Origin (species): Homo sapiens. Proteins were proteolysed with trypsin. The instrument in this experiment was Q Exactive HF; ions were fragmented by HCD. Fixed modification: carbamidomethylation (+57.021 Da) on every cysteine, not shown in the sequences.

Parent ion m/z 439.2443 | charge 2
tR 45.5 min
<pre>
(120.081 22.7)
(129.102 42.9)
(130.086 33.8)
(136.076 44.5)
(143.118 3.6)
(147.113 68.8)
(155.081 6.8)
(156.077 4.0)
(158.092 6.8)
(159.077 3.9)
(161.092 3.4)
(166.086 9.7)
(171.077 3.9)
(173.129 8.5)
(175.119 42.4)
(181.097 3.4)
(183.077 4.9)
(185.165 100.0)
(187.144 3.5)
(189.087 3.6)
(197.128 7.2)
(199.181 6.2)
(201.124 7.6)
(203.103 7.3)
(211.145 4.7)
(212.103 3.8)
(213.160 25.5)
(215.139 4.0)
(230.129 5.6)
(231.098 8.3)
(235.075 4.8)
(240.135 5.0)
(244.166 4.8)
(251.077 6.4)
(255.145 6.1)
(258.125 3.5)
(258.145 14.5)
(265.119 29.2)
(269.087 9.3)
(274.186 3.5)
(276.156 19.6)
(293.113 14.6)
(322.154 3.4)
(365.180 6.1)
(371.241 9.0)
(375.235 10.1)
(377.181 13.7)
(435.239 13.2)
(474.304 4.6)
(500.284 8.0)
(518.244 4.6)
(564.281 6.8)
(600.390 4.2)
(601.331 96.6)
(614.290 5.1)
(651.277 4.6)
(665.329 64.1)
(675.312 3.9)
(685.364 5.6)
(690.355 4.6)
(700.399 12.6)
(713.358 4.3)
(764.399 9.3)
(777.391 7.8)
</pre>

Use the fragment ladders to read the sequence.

For precursor m/z 439.2443 and charge 2+: neutral mass 876.474 Da.

We read the y series from the C-terminus, starting from water plus a proton (19.018):
y1 175.119: +156.101 = R
y2 322.154: +147.035 = M(+15.99)
y3 435.239: +113.085 = L/I
y4 564.281: +129.042 = E
y5 665.329: +101.048 = T
y6 764.399: +99.070 = V
From the final y ion to the full peptide (MH+): 113.08 = L/I

The match is the peptide LVTELM[+15.9949]R. Its calculated mass is 876.474 Da. The ladders do not distinguish L from I.

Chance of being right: 0.95
Peak identities: 158.092 y1-NH3 | 175.119 y1 | 185.165 a2 | 213.160 b2 | 322.154 y2 | 371.241 y3-CH4SO | 435.239 y3 | 500.284 y4-CH4SO | 564.281 y4 | 601.331 y5-CH4SO | 665.329 y5 | 685.364 b6-H2O | 700.399 y6-CH4SO | 764.399 y6